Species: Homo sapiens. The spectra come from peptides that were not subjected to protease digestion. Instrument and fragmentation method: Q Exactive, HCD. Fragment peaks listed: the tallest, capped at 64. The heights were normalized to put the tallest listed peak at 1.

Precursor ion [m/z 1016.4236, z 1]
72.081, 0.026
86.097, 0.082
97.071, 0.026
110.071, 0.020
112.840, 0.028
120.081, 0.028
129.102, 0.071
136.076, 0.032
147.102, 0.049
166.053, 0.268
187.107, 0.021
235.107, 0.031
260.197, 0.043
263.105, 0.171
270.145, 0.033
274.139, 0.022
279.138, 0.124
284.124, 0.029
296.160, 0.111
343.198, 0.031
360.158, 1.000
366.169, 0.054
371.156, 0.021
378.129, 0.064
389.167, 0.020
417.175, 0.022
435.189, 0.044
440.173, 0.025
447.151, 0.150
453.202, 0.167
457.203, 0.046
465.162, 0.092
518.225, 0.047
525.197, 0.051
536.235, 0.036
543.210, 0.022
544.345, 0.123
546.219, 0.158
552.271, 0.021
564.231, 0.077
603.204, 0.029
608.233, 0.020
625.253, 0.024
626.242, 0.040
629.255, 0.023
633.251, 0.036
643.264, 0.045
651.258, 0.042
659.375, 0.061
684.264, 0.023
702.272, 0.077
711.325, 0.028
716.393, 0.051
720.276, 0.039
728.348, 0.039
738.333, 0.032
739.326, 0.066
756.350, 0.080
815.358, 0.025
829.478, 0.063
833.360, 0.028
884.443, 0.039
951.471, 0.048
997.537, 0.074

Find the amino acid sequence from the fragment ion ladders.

With m/z 1016.4236 and charge 1+, the precursor has a neutral mass of 1015.416 Da.

Beginning at water plus a proton (19.018), read the y ions from the C-terminus:
y1 166.053: +147.035 = M(+15.99)
y2 279.138: +113.085 = L/I
y3 366.169: +87.031 = S
y4 453.202: +87.033 = S
y5 552.271: +99.069 = V
Remainder from the last y ion to MH+: 464.15 = a gap (residues unknown)

b ions read from the N-terminal end; the starting point is a proton (1.007):
b2 263.105: +262.098 = a gap that may be D + F, or M + M (this step gives no order)
b3 378.129: +115.024 = D
b4 465.162: +87.033 = S
b5 564.231: +99.069 = V
b6 651.258: +87.027 = S
MH+ less water exceeds the last b ion by 347.16, corresponding to a gap (residues unknown)

The steps fix (262.098 Da)DSVSSLM[Oxidation], where a mass stands for residues that they leave open. L stands for leucine or isoleucine, which have the same mass.

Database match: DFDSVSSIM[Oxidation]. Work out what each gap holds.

- DF: calculated 262.095, observed 262.098
Whole peptide: calculated 1015.417 Da, measured 1015.416.

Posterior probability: 99%
Labelled peaks: 166.05 (y1), 263.11 (b2), 453.20 (y4), 546.22 (b5-H2O), 447.15 (b4-H2O), 279.14 (y2), 465.16 (b4), 86.10 (imm L/I), 564.23 (b5), 378.13 (b3), 366.17 (y3), 435.19 (y4-H2O), 651.26 (b6), 633.25 (b6-H2O), 536.24 (a5), 235.11 (a2), 833.36 (b8-H2O), 120.08 (imm F), 72.08 (imm V), 274.14 (SVS internal), 552.27 (y5), 389.17 (DSVS internal)